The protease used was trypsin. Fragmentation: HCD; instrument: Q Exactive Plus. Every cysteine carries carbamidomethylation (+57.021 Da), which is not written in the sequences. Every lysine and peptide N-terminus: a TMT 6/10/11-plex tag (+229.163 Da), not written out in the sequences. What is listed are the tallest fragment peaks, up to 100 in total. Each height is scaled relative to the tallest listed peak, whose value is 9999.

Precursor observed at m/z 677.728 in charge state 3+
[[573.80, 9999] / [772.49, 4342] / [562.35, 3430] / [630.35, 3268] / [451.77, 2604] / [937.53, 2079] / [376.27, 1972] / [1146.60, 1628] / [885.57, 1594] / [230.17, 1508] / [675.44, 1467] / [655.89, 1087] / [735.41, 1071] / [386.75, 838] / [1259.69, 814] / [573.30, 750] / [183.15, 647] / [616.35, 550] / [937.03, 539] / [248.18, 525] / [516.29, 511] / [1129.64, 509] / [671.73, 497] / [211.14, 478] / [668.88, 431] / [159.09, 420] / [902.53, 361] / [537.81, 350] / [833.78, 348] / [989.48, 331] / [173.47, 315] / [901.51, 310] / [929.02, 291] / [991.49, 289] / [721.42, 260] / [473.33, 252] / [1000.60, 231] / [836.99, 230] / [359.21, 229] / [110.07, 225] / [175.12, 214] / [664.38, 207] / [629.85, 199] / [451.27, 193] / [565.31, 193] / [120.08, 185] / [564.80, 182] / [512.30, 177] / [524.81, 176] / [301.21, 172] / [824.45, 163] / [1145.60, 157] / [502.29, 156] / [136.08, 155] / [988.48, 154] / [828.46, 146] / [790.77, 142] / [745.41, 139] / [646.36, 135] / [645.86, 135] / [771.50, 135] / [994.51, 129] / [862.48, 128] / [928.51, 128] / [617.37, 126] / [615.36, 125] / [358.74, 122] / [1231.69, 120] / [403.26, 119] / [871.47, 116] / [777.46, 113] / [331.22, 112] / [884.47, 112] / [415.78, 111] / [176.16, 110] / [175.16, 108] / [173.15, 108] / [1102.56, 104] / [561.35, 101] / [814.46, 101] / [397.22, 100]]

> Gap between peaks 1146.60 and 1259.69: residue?
The observed gap, 113.09, agrees with the residue mass of leucine or isoleucine (L/I), 113.08.

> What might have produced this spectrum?
EKADEDLPLWK - 99%

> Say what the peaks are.
  159.09 W immonium
  183.15 int. LP-28
  211.14 int. LP
  230.17 intact tag
  331.22 a1
  358.74 b2^2
  359.21 b1
  376.27 y1
  386.75 y4^2
  397.22 int. PLW
  451.77 b4^2
  516.29 b5^2
  562.35 y2
  564.80 b6-18^2
  565.31 b6-18^2 iso1
  573.80 b6^2
  630.35 b7^2
  671.73 parent-18^3
  675.44 y3
  735.41 b9^2
  772.49 y4
  828.46 b10^2
  836.99 y10^2
  885.57 y5
  902.53 b4
  1000.60 y6
  1129.64 y7
  1146.60 b6
  1231.69 a7
  1259.69 b7